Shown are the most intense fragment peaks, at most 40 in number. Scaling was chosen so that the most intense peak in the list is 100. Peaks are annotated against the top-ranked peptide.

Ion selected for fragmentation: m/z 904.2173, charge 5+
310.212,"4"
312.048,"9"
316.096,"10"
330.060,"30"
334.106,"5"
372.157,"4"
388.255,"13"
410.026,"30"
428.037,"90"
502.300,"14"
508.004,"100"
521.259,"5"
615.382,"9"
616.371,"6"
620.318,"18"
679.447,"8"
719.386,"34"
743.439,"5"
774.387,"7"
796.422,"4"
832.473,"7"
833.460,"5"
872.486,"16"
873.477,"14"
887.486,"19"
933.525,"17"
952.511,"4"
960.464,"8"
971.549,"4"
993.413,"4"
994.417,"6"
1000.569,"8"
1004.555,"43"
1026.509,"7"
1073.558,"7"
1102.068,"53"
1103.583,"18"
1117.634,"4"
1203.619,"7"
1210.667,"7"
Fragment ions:
y3 +IQK	388.26
y4 +N	502.30
y5 +L	615.38
y6 +Q	743.44
y7 +E	872.49
y8 +V	971.55
b3 +DSM	334.11
b3-H2O	316.10
Best match: DSMFYATLEEAIDAAREEFLANNPDSDEESANVEQLNIQK - low, 60%; else anything else - low, 40%
Measured neutral mass: 4516.050 Da

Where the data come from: Digested with trypsin.